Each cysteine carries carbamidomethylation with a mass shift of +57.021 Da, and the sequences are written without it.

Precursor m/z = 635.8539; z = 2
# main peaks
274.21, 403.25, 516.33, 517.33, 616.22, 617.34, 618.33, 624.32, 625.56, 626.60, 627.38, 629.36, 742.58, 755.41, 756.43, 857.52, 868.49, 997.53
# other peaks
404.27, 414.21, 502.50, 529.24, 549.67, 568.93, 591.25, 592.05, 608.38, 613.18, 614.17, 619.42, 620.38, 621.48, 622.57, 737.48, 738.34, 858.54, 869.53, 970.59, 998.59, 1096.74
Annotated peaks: y2 274.21; y3 403.25; y4 516.33; y5 629.36; y6 742.58; y7 857.52; y8 970.59; b4 414.21; b5 529.24; b7 755.41; b8 868.49; b9 997.53; b10 1096.74; b6-H2O 624.32; b7-H2O 737.48; b7-NH3 738.34; prec-H2O++ 626.60; y3 isotope 404.27; y4 isotope 517.33; b7 isotope 756.43; y7 isotope 858.54; b8 isotope 869.53; b9 isotope 998.59
Assignment: GDQLDILLEVR
Confidence: 99%
Molecular formula: C55H95N15O19
Calculated mass: 1269.6929 Da
Error: +0.3 ppm
Intensity explained: 62%
Bonds covered: 8 of 10
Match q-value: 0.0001

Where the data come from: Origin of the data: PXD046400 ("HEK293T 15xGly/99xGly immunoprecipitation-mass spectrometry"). Organism: Homo sapiens. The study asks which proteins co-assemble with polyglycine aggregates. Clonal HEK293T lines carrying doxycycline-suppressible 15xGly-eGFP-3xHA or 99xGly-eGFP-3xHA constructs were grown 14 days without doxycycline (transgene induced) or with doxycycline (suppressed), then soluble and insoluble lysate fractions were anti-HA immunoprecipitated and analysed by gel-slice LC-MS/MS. Digestion protease: trypsin. Instrument: LTQ Orbitrap Elite (fragmentation by CID). The fragment scans are low resolution (about ±0.5 m/z).